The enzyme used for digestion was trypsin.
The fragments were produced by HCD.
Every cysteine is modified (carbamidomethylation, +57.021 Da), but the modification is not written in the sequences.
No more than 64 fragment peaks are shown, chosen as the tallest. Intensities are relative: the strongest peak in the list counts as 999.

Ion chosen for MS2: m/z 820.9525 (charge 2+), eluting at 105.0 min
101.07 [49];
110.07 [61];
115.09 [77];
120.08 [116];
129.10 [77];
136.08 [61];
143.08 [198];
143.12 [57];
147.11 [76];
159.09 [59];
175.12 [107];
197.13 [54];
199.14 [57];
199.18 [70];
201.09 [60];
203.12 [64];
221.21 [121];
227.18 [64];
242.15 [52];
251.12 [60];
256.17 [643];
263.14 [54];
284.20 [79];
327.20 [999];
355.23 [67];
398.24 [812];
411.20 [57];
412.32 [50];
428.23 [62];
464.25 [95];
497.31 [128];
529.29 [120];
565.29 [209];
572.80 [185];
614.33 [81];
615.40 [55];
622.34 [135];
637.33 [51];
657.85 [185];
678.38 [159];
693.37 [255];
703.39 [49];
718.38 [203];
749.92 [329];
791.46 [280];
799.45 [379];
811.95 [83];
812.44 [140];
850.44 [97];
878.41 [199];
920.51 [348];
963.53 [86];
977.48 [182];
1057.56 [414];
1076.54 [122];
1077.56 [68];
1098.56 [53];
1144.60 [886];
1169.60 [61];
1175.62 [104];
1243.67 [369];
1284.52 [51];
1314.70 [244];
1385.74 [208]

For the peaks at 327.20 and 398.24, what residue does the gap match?
The gap comes to 71.04. The residue that fits is alanine (A), residue mass 71.04.

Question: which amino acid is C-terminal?
Arginine, written R.

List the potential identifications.
* [Carbamyl]-VIAAVSHELITSTTR - 99%

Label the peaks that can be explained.
imm. H	110.07
a1	115.09
b1	143.08
y1	175.12
LI-CO internal	199.18
LI internal	227.18
AAV internal	242.15
b2	256.17
b3	327.20
IAAV internal	355.23
b4	398.24
y4	464.25
b5	497.31
y9^2+	529.29
y5	565.29
y10^2+	572.80
y11^2+	622.34
y12^2+	657.85
y6	678.38
y13^2+	693.37
b7-H2O	703.39
y14^2+	749.92
y7	791.46
parent-H2O^2+	811.95
parent-NH3^2+	812.44
b8	850.44
y8	920.51
b9	963.53
y9	1057.56
y10	1144.60
y11	1243.67
y12	1314.70
y13	1385.74

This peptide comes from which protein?
Huntingtin (HTT, P42858), residues 1005 to 1019.

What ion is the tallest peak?
m/z 327.20 is labelled b3, which refers to the first 3 residues (VIA), charge 1+.

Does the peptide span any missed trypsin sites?
No missed cleavages.

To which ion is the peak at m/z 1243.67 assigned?
Peak at m/z 1243.67, assigned y11: the last 11 residues (VSHELITSTTR), charge 1+.